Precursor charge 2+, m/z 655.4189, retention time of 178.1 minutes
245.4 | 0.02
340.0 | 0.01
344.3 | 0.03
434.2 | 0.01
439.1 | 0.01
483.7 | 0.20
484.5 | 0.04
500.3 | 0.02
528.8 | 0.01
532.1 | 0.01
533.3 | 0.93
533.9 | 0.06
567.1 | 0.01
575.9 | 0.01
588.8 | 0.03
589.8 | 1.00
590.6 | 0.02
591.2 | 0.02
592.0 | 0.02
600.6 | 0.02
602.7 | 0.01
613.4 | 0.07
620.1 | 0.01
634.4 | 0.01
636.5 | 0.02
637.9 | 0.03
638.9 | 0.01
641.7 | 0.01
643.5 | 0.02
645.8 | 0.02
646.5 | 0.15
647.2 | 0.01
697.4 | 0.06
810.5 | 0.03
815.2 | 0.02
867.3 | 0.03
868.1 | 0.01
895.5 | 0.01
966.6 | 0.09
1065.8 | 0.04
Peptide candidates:
* [TMT6plex]-IDAPALGVVLL	90%
Elemental formula: C59[13C]4H109N12[15N]O16 | Calculated mass: 1308.8220 Da | Error: +1.0 ppm | Share of listed intensity explained: 15% | Backbone bonds with an ion: 4 of 10 | Species: Paratrimastix pyriformis | Measured neutral mass: 1308.823 Da | Order not shown by the fragments: I1-A5, G7-V8
Identified fragments:
344.3: y3
613.4: y6
646.5: precursor-H2O^2+
697.4: b5
810.5: b6
966.6: b8
1065.8: b9

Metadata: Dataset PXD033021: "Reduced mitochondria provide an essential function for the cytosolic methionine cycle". Sample origin: Paratrimastix pyriformis. Experimental condition: material: cells; tmt channels: differential centrifugation subcellular fractions (LOPIT). Proteins were proteolysed with trypsin. Instrument used: Orbitrap Fusion. Fragmentation used: CID. Fragments were measured at unit resolution, so match them within 0.5 m/z.